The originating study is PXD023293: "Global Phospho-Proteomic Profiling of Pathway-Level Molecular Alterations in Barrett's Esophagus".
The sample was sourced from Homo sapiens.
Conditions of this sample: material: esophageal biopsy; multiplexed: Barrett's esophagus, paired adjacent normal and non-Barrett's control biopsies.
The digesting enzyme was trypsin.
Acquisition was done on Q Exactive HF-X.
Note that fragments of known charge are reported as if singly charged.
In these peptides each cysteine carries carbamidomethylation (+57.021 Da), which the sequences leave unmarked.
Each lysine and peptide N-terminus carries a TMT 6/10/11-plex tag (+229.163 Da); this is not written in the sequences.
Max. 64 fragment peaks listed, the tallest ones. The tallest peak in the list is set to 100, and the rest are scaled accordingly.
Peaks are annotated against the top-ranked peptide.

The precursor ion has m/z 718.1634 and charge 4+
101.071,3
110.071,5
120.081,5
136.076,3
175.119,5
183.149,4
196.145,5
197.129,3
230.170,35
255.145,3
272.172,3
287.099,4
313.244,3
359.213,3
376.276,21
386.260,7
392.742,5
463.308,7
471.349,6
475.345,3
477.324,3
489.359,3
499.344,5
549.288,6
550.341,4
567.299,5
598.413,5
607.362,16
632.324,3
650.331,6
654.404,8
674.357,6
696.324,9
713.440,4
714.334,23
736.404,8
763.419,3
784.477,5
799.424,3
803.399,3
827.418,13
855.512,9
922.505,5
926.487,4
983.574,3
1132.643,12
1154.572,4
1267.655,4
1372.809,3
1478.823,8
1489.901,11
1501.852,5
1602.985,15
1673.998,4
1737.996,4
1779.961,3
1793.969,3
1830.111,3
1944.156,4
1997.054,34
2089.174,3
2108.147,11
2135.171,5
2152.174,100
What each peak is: y1 +K = 376.276, y2 +S = 463.308, y3 +S = 550.341, y4 +G = 607.362, y5 +E = 736.404, y7 +SV = 922.505, y9 +PI = 1132.643, y10 +K = 1489.901, y11 +L = 1602.985, y13 +NL = 1830.111, y14 +N = 1944.156, b3 +SYS = 567.299, b4 +M(ox) = 714.334, b5 +I = 827.418, b6 +V = 926.487, b8 +NN = 1154.572, b9 +L = 1267.655, b11 +LK = 1737.996, b3-H2O = 549.288, b4-CH4SO = 650.331, b4-H2O = 696.324, b5-CH4SO = 763.419, b11-CH4SO = 1673.998, a5 = 799.424, imm Y = 136.076, tag ion = 230.170
Candidates:
1. SYSM(ox)IVNNLLKPISVEGSSK: almost certain
Molecular formula: C119[13C]12H220N27[15N]3O38S
Intensity explained: 44%
Source protein: Calcyclin-binding protein (CACYBP, Q9HB71)
Position in protein: 124-143
Species: Homo sapiens
Precursor neutral mass: 2868.624 Da
Order not fixed by the main ion series: S1-S3, P12-I13, S14-V15